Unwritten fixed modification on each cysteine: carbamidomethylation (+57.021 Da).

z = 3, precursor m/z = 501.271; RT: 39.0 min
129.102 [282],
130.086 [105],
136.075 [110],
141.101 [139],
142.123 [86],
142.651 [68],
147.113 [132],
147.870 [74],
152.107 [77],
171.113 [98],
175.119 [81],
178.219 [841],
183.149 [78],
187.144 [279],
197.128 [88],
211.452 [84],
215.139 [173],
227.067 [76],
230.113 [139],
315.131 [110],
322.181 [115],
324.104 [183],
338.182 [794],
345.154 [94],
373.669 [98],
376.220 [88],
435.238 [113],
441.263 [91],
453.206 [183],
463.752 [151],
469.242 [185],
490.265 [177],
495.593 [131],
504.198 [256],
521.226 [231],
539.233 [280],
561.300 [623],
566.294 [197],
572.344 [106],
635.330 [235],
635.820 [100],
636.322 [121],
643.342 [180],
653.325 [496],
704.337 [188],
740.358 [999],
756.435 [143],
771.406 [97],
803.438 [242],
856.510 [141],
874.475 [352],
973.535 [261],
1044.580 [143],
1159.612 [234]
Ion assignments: 147.11 [y1 +K], 376.22 [y3 +QT], 490.27 [y4 +N], 561.30 [y5 +A], 803.44 [y6 +K[GG]], 874.48 [y7 +A], 973.54 [y8 +V], 1044.58 [y9 +A], 1159.61 [y10 +D], 215.14 [b2 +LT], 129.10 [y1-H2O], 130.09 [y1-NH3], 635.33 [y11-H2O(2+)], 635.82 [y11-NH3(2+)], 197.13 [b2-H2O], 187.14 [a2], 495.59 [p-NH3(3+)], 315.13 [QDA internal], 636.32 [y11-NH3(2+)+i]
Best hit: LTQDAVAK[GG]ANQTK [confident, 99%]
Modified residues: a diglycine remnant of ubiquitin on K8
Explained intensity: 35%
Bond coverage: 10 of 12
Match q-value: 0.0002
Protein: RNA transcription, translation and transport factor protein (RTRAF, Q9Y224)
Observed mass: 1500.791 Da

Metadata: This one is from Homo sapiens. The sample: strain: HEK293T; material: cells; genotype: mysterin wild type overexpression; extract: K-ε-GG ubiquitin remnant peptide enrichment. Enzyme used for proteolysis: trypsin. Mass spectrometer: Orbitrap Fusion Lumos. Fragmentation method: HCD.